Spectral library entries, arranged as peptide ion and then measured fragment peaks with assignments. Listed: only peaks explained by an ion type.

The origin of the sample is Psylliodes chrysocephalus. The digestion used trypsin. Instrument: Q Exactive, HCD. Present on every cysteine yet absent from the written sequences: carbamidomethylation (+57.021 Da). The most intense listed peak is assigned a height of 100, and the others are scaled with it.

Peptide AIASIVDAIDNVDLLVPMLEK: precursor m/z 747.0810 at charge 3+
157.134 [33] a2
185.128 [27] b2
201.124 [8] internal SI
230.077 [8] internal DN
256.166 [9] b3
258.144 [5] y2-H2O
276.156 [6] y2
286.140 [5] internal VDA
325.187 [19] b4-H2O
329.144 [5] internal DNV
342.186 [9] internal PML
343.197 [11] b4
389.239 [12] y3
438.272 [15] b5-H2O
444.170 [5] internal DNVD
456.281 [7] b5
471.227 [11] internal PMLE
555.351 [6] b6
599.328 [4] y5-H2O
617.333 [100] y5
652.370 [5] b7-H2O
670.377 [8] b7
716.402 [41] y6
723.401 [7] b8-H2O
741.414 [11] b8
829.486 [25] y7
854.498 [7] b9
942.570 [11] y8
969.522 [4] b10
1057.597 [30] y9
1297.667 [5] b13
Confidence in the match: 0.99

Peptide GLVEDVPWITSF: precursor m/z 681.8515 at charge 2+
120.081 [41] imm(F)
143.118 [25] a2
159.092 [12] imm(W)
161.092 [21] internal TS-CO
166.086 [66] y1
171.113 [33] b2
185.166 [4] internal LV-CO
189.087 [53] internal TS
197.129 [6] internal VP
201.124 [10] internal VE-CO
213.160 [5] internal LV
215.139 [7] internal IT
229.118 [15] internal VE
235.108 [9] y2-H2O
245.078 [8] internal ED
253.118 [79] y2
256.145 [25] internal PW-CO
270.181 [37] b3
284.139 [100] internal PW
326.136 [5] internal VED-H2O
344.145 [25] internal VED
354.167 [23] y3
383.206 [5] internal VPW
397.223 [55] internal PWI
399.222 [7] b4
467.248 [5] y4
486.256 [7] a5
498.274 [18] internal PWIT
514.250 [26] b5
595.305 [5] b6-H2O
613.320 [20] b6
750.382 [38] y6
896.450 [6] b8
Confidence in the match: 0.99